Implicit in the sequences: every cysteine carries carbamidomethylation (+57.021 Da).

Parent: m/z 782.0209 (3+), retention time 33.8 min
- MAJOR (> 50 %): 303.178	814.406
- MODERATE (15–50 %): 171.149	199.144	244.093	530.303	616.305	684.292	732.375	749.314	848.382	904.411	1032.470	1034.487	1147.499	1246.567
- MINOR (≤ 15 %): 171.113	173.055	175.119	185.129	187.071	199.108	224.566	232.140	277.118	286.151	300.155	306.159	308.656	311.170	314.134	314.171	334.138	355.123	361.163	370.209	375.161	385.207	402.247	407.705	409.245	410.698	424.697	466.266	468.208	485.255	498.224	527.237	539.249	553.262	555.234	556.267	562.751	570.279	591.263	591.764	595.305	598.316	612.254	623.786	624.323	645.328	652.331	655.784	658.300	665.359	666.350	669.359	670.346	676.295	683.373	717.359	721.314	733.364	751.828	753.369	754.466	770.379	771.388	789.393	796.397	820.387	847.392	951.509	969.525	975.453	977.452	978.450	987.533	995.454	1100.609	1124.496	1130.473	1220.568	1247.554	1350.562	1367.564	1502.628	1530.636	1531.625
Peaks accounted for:
  175.119 y1
  303.178 y2
  616.305 y5
  308.656 y5^2
  717.359 y6
  814.406 y7
  407.705 y7^2
  1034.487 y9
  1220.568 y11
  555.234 b5
  612.254 b6
  749.314 b7
  375.161 b7^2
  848.382 b8
  424.697 b8^2
  995.454 b9
  498.224 b9^2
  1124.496 b10
  562.751 b10^2
  591.263 b11^2
  655.784 b12^2
  1367.564 b13
  684.292 b13^2
  1530.636 b14
  286.151 y2-NH3
  796.397 y7-H2O
  527.237 a5
  820.387 a8
  171.113 internal LG
  187.071 internal EG
  199.108 internal PT
  244.093 internal DQ
  277.118 internal FE
  300.155 internal TPT
  314.134 internal PTD
  334.138 internal FEG
  591.764 b11^2+i
Peptide: CGSHLGHVFEGEGYPTPTDQR (0.99)
Mods: only the fixed ones | Precursor mass error: +3.0 ppm | Cleavages seen: 14 of 20 | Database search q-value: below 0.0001 | Species: Streptomyces peucetius | Measured neutral mass: 2343.041 Da | Order not shown by the fragments: C1-L5, P17-D19

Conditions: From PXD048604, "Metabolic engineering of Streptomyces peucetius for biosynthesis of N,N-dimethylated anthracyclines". Sampled organism(s): Streptomyces peucetius subsp. caesius. The digestion used trypsin. Setup: Q Exactive HF, HCD.